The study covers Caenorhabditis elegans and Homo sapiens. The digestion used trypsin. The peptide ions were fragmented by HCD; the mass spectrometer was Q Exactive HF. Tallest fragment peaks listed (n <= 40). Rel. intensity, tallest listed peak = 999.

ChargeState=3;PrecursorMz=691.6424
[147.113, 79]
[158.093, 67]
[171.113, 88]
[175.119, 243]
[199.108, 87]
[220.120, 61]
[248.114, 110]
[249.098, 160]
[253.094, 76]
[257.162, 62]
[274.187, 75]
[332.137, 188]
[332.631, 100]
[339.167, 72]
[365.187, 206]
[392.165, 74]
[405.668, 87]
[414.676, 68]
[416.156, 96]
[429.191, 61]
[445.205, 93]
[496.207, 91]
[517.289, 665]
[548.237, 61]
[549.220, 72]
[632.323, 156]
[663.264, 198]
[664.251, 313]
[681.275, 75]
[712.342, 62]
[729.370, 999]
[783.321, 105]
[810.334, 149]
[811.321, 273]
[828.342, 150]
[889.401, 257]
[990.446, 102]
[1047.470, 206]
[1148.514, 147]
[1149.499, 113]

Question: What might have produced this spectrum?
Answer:
1) QHYHDFPTGTC(+57.02)PDGWVR (confidence 99%)

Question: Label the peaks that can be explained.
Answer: y6 = 729.370, y4 = 517.289, b5-NH3 = 664.251, b6-NH3 = 811.321, y7 = 889.401, y1 = 175.119, y9 = 1047.470, y6++ = 365.187, b5-H2O = 663.264, b5-H2O++ = 332.137, b2-NH3 = 249.098, y5 = 632.323, b6 = 828.342, b6-H2O = 810.334, y10 = 1148.514, b2-H2O = 248.114, y8 = 990.446, b5-NH3++ = 332.631, internal YHD = 416.156, y7++ = 445.205, internal PT-CO = 171.113, internal PT = 199.108, b6-H2O++ = 405.668, internal HD = 253.094, y2 = 274.187, b5 = 681.275, b4-NH3 = 549.220, b6++ = 414.676, y1-NH3 = 158.093, y6-NH3 = 712.342, y2-NH3 = 257.162, b4-H2O = 548.237, b3 = 429.191

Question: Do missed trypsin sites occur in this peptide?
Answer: Count: 0.

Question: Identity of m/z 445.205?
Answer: At m/z 445.205: y7++, corresponding to the last 7 residues (CPDGWVR), charge 2+.

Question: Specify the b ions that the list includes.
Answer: b3, b5 and b6.